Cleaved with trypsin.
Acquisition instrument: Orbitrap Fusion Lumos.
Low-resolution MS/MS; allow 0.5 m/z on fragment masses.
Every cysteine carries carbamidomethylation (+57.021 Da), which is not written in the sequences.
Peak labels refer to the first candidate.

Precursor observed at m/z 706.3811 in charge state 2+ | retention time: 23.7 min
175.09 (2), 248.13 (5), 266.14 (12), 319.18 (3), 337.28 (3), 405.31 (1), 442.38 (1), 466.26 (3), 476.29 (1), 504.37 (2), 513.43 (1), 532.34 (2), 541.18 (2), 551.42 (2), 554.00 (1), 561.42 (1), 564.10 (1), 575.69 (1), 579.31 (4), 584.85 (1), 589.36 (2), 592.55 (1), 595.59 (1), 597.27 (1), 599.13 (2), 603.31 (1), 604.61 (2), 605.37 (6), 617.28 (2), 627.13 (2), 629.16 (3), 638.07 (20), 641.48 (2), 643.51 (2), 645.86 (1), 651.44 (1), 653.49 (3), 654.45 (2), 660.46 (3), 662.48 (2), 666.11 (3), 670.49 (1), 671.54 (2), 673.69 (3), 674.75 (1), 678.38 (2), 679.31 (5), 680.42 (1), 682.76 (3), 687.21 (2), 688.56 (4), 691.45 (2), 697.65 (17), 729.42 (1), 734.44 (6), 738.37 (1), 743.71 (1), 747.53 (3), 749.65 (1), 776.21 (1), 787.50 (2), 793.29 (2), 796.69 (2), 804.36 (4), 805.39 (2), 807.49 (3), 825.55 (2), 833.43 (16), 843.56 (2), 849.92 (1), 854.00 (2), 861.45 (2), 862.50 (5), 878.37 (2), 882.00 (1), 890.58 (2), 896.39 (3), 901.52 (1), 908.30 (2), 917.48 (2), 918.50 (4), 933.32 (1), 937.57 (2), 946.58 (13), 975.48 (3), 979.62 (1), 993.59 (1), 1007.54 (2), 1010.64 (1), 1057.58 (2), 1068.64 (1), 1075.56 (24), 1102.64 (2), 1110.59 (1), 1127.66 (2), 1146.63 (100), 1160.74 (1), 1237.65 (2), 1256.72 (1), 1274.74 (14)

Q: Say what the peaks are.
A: 175.09: y1, 605.37: y5, 734.44: y6, 833.43: y7, 946.58: y8, 1075.56: y9, 1146.63: y10, 1274.74: y11, 638.07: y11(2+), 266.14: b2, 337.28: b3, 466.26: b4, 579.31: b5, 807.49: b7, 1057.58: y9-H2O, 248.13: b2-H2O, 319.18: b3-H2O, 660.46: b6-H2O, 697.65: precursor-H2O(2+)

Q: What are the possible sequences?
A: HKAEIVETVTER
Probability correct: 0.99
Other contenders: n/a

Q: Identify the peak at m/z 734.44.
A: At m/z 734.44 the ion is y6, which denotes the last 6 residues (ETVTER), charge 1+.

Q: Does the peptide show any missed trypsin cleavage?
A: The chain stayed uncut after K2, which makes 1.

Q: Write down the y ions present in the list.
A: y1, y5, y6, y7, y8, y9, y10 and y11.

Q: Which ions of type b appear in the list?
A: b2, b3, b4, b5 and b7.